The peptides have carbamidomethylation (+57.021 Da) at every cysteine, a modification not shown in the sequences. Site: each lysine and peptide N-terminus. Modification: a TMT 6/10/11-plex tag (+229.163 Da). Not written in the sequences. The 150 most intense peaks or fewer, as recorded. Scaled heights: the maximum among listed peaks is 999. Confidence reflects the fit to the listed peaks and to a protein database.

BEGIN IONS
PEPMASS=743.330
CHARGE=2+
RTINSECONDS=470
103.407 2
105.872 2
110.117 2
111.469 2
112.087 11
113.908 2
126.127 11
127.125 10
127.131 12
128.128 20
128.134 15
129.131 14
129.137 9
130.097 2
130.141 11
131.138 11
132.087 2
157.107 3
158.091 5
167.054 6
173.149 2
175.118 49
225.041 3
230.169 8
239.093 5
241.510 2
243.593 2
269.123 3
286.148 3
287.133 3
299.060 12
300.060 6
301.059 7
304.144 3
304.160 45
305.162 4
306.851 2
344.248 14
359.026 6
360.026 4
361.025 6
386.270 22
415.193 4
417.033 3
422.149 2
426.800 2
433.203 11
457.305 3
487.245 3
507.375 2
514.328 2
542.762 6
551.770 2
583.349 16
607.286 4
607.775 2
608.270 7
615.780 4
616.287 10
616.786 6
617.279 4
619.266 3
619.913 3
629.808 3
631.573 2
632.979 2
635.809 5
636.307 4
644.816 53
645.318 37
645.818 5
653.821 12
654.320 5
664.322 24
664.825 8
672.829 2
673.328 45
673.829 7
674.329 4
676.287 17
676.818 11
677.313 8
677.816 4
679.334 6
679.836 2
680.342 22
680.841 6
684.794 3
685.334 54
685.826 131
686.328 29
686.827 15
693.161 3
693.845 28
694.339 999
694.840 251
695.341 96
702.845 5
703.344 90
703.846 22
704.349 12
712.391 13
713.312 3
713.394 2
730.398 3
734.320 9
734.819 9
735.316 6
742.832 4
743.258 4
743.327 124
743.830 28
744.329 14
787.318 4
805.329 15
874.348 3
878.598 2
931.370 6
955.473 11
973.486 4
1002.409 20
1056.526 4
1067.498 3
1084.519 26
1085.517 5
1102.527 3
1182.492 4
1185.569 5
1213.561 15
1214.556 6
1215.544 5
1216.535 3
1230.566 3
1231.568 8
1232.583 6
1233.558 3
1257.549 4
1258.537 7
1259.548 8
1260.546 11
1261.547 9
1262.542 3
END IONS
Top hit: RAGS[Phospho]EGGEEER (0.99)
Elemental formula: C52[13C]4H94N18[15N]O26P
Calculated mass: 1484.6460 Da
Explained intensity: 68%
Source protein: GRB10-interacting GYF protein 1 isoform X1 (gigyf1b, A0AC58GM99)
Position in protein: 260-270
Order taken from the database: G7-E8
Ions assigned: 112.087 [immonium R-NH3]; 126.127 [reporter ion]; 127.125 [reporter ion]; 127.131 [reporter ion]; 128.128 [reporter ion]; 128.134 [reporter ion]; 129.131 [reporter ion]; 129.137 [reporter ion]; 130.141 [reporter ion]; 131.138 [reporter ion]; 157.107 [y1-H2O]; 158.091 [y1-NH3]; 175.118 [y1]; 230.169 [intact tag]; 286.148 [y2-H2O]; 287.133 [y2-NH3]; 304.160 [y2]; 305.162 [y2 iso1]; 386.270 [b1]; 415.193 [y3-H2O]; 433.203 [y3]; 457.305 [b2]; 514.328 [b3]; 542.762 [b9-H3PO4++]; 583.349 [b4-H3PO4]; 607.286 [b10-H3PO4++]; 619.266 [y5]; 676.287 [y6]; 694.339 [parent-H3PO4++]; 694.840 [parent-H3PO4++ iso1]; 695.341 [parent-H3PO4++ iso2]; 712.391 [b5-H3PO4]; 713.394 [b5-H3PO4 iso1]; 734.320 [parent-H2O++]; 734.819 [parent-NH3++]; 735.316 [parent-NH3++ iso1]; 743.327 [parent++]; 743.830 [parent++ iso1]; 744.329 [parent++ iso2]; 787.318 [y7-H2O]; 805.329 [y7]; 874.348 [y8-H3PO4]; 931.370 [y9-H3PO4]; 955.473 [b8-H3PO4]; 1002.409 [y10-H3PO4]; 1084.519 [b9-H3PO4]; 1085.517 [b9-H3PO4 iso1]; 1182.492 [b9]; 1213.561 [b10-H3PO4]; 1214.556 [b10-H3PO4 iso1]

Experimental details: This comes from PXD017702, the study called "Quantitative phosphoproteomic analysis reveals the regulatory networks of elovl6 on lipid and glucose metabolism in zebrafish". The sample analysed here came from Danio rerio. Experimental condition: material: liver; extract: IMAC phosphopeptide enrichment; tmt mix: wild type and elovl6 knockout livers. For digestion, trypsin was used. MS/MS on Q Exactive Plus, fragmentation by HCD.